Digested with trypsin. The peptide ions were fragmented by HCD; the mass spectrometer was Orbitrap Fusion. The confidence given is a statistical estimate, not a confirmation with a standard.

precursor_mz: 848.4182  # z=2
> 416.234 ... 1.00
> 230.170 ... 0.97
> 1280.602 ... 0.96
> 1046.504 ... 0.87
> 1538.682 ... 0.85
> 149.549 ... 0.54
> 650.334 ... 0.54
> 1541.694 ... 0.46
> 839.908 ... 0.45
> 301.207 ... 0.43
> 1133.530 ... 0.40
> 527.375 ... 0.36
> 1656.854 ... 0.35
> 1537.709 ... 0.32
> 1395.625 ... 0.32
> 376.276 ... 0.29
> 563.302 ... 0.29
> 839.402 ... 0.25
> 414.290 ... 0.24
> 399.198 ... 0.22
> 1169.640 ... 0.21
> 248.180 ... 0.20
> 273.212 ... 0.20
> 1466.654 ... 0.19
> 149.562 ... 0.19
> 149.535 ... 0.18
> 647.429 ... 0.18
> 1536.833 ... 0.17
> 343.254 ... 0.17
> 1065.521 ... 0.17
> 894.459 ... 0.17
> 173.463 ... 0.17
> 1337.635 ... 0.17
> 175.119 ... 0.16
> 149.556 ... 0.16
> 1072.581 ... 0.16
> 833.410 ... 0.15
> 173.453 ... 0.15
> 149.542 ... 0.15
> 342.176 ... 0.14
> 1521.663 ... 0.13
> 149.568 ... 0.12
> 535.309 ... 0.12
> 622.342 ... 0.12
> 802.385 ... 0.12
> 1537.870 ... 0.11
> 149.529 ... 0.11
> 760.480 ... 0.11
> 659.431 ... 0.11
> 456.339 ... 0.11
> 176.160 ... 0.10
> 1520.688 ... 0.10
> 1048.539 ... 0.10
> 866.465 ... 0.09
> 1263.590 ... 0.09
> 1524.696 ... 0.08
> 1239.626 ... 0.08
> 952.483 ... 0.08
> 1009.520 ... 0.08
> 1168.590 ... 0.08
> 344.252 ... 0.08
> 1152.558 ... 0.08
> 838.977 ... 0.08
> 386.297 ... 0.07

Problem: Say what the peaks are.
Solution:
y1 +R 175.119
y8 802.385
y10 +PF 1046.504
y11 +S 1133.530
y13 +DF 1395.625
b1 +[TMT6plex]-A 301.207
b2 +D 416.234
b3 +F 563.302
b4 +S 650.334
b6 +PF 894.459
b8 +GN 1065.521
b9 +S 1152.558
b10 +Q 1280.602
b11 +G 1337.635
y3-NH3 342.176
y4-NH3 399.198
b10-NH3 1263.590
a1 273.212
a3 535.309
a4 622.342
a6 866.465
p-H2O++ 839.402
p-NH3++ 839.908
whole tag 230.170

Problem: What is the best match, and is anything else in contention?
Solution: [TMT6plex]-ADFSPFGNSQGPSR (prob. 99%)

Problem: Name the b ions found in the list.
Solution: b1, b2, b3, b4, b6, b8, b9, b10 and b11.

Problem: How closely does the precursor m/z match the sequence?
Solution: The calculated m/z equals 848.4180; accordingly, the error equals +0.2 ppm.

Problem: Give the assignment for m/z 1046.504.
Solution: The signal at m/z 1046.504 corresponds to y10, namely the last 10 residues (PFGNSQGPSR), charge 1+.